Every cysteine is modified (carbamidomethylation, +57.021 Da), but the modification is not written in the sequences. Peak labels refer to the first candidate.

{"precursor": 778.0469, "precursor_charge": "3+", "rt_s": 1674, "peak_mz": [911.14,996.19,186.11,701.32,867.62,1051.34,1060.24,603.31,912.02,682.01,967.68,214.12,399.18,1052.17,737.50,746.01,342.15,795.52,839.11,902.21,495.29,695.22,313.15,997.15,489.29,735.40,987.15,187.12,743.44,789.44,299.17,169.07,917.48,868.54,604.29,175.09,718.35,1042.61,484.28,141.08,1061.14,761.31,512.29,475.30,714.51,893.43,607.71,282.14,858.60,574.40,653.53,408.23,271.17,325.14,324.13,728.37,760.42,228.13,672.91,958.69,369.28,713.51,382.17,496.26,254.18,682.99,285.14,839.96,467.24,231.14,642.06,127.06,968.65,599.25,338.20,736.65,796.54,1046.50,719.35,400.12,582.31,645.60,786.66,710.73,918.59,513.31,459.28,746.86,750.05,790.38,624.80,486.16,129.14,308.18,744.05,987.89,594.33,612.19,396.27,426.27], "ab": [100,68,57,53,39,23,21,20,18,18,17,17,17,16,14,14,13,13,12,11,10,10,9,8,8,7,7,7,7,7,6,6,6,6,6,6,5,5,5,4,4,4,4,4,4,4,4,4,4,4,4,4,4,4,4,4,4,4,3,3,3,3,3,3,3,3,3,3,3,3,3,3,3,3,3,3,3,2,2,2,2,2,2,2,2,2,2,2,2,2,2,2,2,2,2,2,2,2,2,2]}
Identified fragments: 175.09 [y1], 338.20 [y2], 475.30 [y3], 603.31 [y5], 718.35 [y6], 789.44 [y7], 917.48 [y8], 1046.50 [y9], 682.01 [y13^2], 746.01 [y14^2], 795.52 [y15^2], 839.11 [y16^2], 867.62 [y17^2], 911.14 [y18^2], 967.68 [y19^2], 996.19 [y20^2], 1060.24 [y21^2], 214.12 [b2], 342.15 [b3], 399.18 [b4], 512.29 [b5], 599.25 [b6], 743.44 [b8], 902.21 [y18-18^2], 495.29 [b5-17], 186.11 [a2], 701.32 [y6-17 or y21-18^3], 400.12 [b4 iso1], 496.26 [b5-17 iso1], 604.29 [y5 iso1], 719.35 [y6 iso1], 790.38 [y7 iso1], 918.59 [y8 iso1]
Ranked matches: {"NVQGISGSVQGGTTEKADGAHYR": 0.99}
PTMs: none; Calculated mass: 2331.1203 Da; Precursor mass error: -0.6 ppm; Matched intensity: 65%; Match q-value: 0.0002; Order taken from the database: N1-V2, G11-T14, G19-A20

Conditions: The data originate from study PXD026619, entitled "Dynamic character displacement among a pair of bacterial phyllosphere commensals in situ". Species listed for the study: Rhizobium sp. Leaf68 and Sphingomonas sp. Leaf257. Two leaf commensal bacteria, Sphingomonas Leaf257 and Rhizobium Leaf68, were recovered from Arabidopsis phyllosphere after mono- or co-colonization and their proteomes compared. Growth on agar served as a reference to in planta conditions. The aim was to test whether co-occurrence shifts proteome allocation. Protein digestion was performed with trypsin. Setup: Orbitrap Fusion, HCD. Fragment tolerance: 0.5 m/z.